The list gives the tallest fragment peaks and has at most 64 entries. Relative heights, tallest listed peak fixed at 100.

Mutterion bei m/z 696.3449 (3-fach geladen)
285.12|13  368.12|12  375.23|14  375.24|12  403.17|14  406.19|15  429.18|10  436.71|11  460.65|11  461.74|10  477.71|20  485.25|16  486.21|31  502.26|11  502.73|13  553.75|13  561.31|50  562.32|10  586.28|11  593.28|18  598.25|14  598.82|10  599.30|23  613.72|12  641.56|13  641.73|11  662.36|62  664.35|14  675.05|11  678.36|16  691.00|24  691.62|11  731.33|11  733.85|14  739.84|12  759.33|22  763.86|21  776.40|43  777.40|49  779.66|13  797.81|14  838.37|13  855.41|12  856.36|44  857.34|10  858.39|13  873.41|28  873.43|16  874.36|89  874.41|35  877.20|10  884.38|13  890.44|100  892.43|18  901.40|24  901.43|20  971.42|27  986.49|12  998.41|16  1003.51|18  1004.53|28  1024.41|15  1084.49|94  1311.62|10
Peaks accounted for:
y3 +LSR	375.23
y4 +W	561.31
y5 +T	662.36
y6 +N	776.40
y7 +N	890.44
y8 +I	1003.51
y8^2+	502.26
b6	759.33
b7 +D	874.36
b8^2+ +P	486.21
b9 +L	1084.49
b10^2+ +I	599.30
b11 +N	1311.62
b13^2+ +NT	763.86
y7-NH3	873.41
y7-H2O^2+	436.71
y8-NH3	986.49
y10-NH3^2+	598.82
b7-H2O	856.36
Assignment: EFHPTFDPLINNTWLSR (99%)
Modifications: none; Formula: C97H139N25O27; Monoisotopic mass: 2086.0272 Da; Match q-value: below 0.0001

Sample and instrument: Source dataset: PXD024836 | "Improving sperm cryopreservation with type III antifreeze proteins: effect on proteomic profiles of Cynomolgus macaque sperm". The proteins underwent trypsin digestion. The instrument was timsTOF Pro.